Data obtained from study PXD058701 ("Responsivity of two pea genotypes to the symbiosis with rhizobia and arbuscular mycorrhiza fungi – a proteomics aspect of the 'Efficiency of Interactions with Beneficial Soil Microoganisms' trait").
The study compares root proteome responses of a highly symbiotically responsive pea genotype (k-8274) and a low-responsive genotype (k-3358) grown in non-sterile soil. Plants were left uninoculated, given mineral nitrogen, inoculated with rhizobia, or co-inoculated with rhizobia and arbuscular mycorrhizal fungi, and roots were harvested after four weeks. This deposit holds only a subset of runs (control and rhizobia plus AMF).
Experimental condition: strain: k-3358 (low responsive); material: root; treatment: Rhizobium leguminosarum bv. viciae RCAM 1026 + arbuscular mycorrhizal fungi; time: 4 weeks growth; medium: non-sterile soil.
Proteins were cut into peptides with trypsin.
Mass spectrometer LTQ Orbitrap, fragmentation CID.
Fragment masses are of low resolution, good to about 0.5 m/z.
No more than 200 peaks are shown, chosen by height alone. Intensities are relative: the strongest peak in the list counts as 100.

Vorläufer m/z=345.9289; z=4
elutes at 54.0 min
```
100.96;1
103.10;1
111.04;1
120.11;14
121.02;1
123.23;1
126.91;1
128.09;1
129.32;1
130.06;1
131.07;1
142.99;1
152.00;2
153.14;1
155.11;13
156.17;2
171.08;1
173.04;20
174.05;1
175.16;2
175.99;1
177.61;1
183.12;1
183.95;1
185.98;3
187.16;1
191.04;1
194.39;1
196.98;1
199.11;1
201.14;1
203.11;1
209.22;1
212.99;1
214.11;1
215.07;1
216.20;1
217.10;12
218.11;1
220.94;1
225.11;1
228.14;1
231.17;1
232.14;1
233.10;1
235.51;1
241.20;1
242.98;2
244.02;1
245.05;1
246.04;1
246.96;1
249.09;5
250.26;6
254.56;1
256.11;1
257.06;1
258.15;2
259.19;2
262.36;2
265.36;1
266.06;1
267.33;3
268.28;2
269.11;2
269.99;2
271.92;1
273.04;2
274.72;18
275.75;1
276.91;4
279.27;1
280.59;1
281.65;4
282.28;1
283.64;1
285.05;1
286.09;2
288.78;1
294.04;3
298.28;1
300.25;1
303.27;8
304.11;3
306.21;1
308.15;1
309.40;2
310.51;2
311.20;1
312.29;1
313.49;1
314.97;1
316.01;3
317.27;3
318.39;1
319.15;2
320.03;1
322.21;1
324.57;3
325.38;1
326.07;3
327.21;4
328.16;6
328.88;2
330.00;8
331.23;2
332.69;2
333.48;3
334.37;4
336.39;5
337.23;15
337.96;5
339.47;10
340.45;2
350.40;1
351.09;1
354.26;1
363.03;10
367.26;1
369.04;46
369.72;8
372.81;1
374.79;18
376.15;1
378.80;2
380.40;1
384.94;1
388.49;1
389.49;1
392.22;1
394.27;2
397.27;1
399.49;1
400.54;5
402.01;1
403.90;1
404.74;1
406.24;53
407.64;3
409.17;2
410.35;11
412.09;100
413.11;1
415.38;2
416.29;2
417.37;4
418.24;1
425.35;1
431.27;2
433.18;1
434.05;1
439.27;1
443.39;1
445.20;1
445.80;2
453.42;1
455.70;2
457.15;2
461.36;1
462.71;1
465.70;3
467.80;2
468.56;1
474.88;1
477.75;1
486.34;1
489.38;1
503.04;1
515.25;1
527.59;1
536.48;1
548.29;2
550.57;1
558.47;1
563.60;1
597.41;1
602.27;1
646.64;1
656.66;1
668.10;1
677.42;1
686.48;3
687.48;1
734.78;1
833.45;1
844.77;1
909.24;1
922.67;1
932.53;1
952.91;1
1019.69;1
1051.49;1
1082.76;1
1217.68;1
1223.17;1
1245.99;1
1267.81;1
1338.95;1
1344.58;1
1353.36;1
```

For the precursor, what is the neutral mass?
1379.686 Da, which is the difference m/z − 1.00728 multiplied by 4.

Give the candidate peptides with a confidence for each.
LRYDRDAQTSR, 0.98

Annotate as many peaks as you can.
b3++ 217.10
b2 269.99
b4++ 274.72
y5++ 281.65
y6++ 339.47
y3 363.03
b6++ 410.35
y8-H2O++ 465.70
b5-H2O 686.48
b5-H2O 13C 687.48

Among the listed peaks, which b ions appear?
b2, b3, b4 and b6.

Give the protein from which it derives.
Fimbrin-5 (KIW84_074746, A0A9D4VUY1, Pisum sativum), residues 126 to 136.

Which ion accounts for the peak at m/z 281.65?
The annotation at m/z 281.65 is y5++, which stands for the last 5 residues (AQTSR), charge 2+.